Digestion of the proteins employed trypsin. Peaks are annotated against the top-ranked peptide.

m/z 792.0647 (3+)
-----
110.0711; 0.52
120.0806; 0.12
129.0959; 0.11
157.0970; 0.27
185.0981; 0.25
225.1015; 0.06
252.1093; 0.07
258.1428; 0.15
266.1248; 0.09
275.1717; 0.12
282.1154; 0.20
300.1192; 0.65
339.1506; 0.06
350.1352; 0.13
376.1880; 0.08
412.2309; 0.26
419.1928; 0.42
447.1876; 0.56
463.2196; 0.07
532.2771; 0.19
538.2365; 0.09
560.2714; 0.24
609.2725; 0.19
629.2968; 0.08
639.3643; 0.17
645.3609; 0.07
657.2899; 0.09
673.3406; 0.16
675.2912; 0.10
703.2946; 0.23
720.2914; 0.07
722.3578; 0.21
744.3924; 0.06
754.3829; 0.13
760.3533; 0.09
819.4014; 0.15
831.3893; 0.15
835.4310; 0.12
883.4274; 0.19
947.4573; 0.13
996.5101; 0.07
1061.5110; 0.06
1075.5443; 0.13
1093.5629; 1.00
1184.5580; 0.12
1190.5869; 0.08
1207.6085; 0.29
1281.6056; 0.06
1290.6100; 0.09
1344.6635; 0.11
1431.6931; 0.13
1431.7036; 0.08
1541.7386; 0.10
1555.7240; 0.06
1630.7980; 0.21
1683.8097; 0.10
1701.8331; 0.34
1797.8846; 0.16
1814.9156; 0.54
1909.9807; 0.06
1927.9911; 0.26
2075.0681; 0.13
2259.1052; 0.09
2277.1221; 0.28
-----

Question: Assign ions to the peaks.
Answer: 275.1717: y2 +QK, 412.2309: y3 +H, 754.3829: y6 +DNL, 883.4274: y7 +E, 996.5101: y8 +I, 1093.5629: y9 +P, 1207.6085: y10 +N, 1344.6635: y11 +H, 1431.6931: y12 +S, 1630.7980: y14 +AQ, 1701.8331: y15 +A, 1814.9156: y16 +L, 1927.9911: y17 +I, 2075.0681: y18 +F, 2277.1221: y20 +SD, 300.1192: b3 +PSD, 447.1876: b4 +F, 560.2714: b5 +I, 744.3924: b7 +LA, 258.1428: y2-NH3, 1075.5443: y9-H2O, 1190.5869: y10-NH3, 1541.7386: y13-H2O, 1683.8097: y15-H2O, 1797.8846: y16-NH3, 1909.9807: y17-H2O, 2259.1052: y20-H2O, 157.0970: a2, 419.1928: a4, 532.2771: a5, 252.1093: HN internal, 266.1248: HQ internal, 350.1352: SDF internal, 376.1880: DFI internal, 463.2196: SDFI internal, 110.0711: imm(H), 120.0806: imm(F)

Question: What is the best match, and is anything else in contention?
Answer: PSDFILAAQSHNPIEDNLHQK
Confidence: near certain, 99%
Also possible: nothing close

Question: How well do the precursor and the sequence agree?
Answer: The deviation from the calculated m/z of 792.0644 is +0.4 ppm.